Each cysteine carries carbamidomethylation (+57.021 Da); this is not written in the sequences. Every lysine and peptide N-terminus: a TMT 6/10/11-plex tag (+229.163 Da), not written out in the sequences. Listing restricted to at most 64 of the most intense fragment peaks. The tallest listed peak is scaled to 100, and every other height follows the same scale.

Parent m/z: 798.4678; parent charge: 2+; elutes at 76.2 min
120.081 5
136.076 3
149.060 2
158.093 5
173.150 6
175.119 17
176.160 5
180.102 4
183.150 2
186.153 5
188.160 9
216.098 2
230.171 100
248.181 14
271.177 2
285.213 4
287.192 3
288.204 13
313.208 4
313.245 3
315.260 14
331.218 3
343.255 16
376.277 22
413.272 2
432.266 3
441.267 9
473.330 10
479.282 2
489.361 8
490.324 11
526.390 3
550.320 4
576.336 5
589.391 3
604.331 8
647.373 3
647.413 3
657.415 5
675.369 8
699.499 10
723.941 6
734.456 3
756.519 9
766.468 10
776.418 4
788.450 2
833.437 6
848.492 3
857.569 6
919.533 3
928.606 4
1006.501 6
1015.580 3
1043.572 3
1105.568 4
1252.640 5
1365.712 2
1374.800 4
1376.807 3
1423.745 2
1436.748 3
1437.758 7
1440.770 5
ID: M(ox)QYATGPLLK
How sure: fairly confident
Mods: oxidation on M1
Monoisotopic mass: 1594.9158 Da
Cleavages seen: 6 of 9
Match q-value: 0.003
Protein: Thioredoxin reductase-like selenoprotein T (Selenot, P62342)
Precursor neutral mass: 1594.921 Da
Order not shown by the fragments: M1-Y3, P7-L8
Labelled peaks:
y1 376.277
y2 489.361
y4 699.499
y5 756.519
y6 857.569
y7 928.606
b2-CH4SO 441.267
b3-CH4SO 604.331
b4-CH4SO 675.369
b5-CH4SO 776.418
b6-CH4SO 833.437
b8-CH4SO 1043.572
p-CH4SO^2 766.468
immonium Y 136.076
whole tag 230.171

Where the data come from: Sample: Mus musculus. Conditions of this sample: material: spinal cord, Triton X-100 insoluble fraction; extract: 0.5% Triton X-100 insoluble fraction. Digested with trypsin. Run on Orbitrap Fusion Lumos.